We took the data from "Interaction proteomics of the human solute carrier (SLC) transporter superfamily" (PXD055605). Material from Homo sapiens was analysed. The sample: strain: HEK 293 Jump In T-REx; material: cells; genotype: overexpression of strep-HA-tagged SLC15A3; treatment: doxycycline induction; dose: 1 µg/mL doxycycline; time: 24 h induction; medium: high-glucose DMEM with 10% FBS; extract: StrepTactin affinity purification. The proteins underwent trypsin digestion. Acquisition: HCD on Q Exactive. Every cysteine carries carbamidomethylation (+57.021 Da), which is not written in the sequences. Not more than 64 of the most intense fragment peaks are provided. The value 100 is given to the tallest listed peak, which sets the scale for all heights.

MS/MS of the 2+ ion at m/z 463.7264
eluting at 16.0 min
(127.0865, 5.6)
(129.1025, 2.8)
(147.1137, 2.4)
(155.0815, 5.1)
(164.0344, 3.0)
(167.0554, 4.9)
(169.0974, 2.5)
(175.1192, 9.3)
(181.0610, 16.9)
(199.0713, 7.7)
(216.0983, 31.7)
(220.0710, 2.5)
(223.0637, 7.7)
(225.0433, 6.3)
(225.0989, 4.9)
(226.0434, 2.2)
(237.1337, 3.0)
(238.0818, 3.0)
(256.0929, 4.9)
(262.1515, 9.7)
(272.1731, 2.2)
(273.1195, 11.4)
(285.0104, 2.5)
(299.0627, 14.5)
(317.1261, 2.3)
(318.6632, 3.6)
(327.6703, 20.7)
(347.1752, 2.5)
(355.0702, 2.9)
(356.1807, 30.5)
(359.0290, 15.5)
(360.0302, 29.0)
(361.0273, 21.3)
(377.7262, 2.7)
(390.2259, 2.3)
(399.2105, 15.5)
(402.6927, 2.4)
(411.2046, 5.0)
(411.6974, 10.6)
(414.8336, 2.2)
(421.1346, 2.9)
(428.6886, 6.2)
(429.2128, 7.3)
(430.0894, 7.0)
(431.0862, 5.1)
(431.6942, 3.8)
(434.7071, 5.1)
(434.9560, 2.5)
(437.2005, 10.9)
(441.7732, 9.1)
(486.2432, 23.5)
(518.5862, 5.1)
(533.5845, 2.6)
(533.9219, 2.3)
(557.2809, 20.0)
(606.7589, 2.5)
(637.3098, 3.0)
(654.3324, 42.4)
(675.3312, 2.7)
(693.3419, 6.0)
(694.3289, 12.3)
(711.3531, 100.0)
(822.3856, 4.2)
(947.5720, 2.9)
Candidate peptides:
- SQGPASHSR (99%)
Modifications: none | Calculated monoisotopic mass: 925.4366 Da | Intensity explained: 63% | Bonds covered: 7 of 8 | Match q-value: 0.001 | Species: Homo sapiens | Peptide ends: one end was not made by the enzyme
Labelled peaks:
int GP-CO 127.0865
int GP 155.0815
int PA 169.0974
y(1) 175.1192
b(2)-NH3 199.0713
b(2) 216.0983
int SH 225.0989
b(3)-NH3 256.0929
y(2) 262.1515
b(3) 273.1195
y(6)-H2O 2+ 318.6632
y(6) 2+ 327.6703
y(7)-H2O 2+ 347.1752
y(7) 2+ 356.1807
y(3) 399.2105
y(8)-H2O 2+ 411.2046
y(8)-NH3 2+ 411.6974
y(4) 486.2432
y(5) 557.2809
y(6)-NH3 637.3098
y(6) 654.3324
y(7)-H2O 693.3419
y(7)-NH3 694.3289
y(7) 711.3531
y(8)-NH3 822.3856